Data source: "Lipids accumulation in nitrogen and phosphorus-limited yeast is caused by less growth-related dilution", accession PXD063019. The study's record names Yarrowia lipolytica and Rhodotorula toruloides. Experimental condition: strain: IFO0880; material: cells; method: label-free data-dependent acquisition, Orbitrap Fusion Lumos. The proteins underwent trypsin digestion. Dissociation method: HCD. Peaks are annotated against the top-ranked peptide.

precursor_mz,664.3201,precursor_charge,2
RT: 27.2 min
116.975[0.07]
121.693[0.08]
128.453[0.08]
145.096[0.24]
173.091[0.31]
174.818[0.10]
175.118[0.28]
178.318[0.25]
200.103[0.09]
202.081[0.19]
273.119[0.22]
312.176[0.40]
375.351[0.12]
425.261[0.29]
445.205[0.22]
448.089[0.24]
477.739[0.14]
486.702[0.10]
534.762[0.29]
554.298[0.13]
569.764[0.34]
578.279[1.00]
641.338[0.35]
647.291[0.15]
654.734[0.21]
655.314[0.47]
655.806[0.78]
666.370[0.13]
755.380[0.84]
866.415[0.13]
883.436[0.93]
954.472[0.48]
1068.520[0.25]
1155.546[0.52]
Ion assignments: 175.12 is y1, 312.18 is y2, 425.26 is y3, 554.30 is y4, 641.34 is y5, 755.38 is y6, 883.44 is y7, 954.47 is y8, 477.74 is y8^2, 1068.52 is y9, 534.76 is y9^2, 1155.55 is y10, 578.28 is y10^2, 173.09 is b2, 445.21 is b5, 866.42 is y7-NH3, 569.76 is y10-NH3^2, 145.10 is a2, 655.31 is p-H2O^2, 655.81 is p-NH3^2, 200.10 is int(AQ), 202.08 is int(SN), 273.12 is int(ASN)
Rank 1: TASNAQNSELHR
Probability: 99%
Mods: none
Molecular formula: C52H86N20O21
Calculated monoisotopic mass: 1326.6276 Da
Precursor error: -1.5 ppm
Share of listed intensity explained: 85%
Backbone bonds with an ion: 10 of 11
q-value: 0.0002
Cleavage: one end was not made by the enzyme
Order not shown by the fragments: T1-A2